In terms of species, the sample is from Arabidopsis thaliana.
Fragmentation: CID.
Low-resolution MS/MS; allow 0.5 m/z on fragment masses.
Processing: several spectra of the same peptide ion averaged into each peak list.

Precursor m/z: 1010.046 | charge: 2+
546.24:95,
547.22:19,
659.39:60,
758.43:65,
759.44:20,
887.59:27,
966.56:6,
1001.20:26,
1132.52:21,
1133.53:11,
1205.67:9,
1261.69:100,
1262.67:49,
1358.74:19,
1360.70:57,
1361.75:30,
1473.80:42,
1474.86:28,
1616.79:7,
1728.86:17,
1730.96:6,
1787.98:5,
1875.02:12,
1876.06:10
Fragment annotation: 887.59 (y(6)) | 1261.69 (y(10)) | 1360.70 (y(11) +V) | 1473.80 (y(12) +I) | 1787.98 (y(16)) | 546.24 (b(5)) | 659.39 (b(6) +I) | 758.43 (b(7) +V) | 1132.52 (b(11)) | 1358.74 (b(13) +LI) | 1728.86 (b(16) +EQI) | 1001.20 (precursor-18^2) | 547.22 (b(5) 13C) | 759.44 (b(7) 13C) | 1133.53 (b(11) 13C) | 1262.67 (y(10) 13C) | 1361.75 (y(11) 13C) | 1474.86 (y(12) 13C)
Candidate sequences:
1. [+144.1021]-SAGADIVGSDDLIEQIK[+144.1021] | 0.90
Modifications: an iTRAQ 4-plex tag on the N-terminus and an iTRAQ 4-plex tag on K17
Theoretical neutral mass: 2018.0775 Da
Bonds covered: 7 of 16
Source protein: Large ribosomal subunit protein uL1c (RPL1, Q9LY66)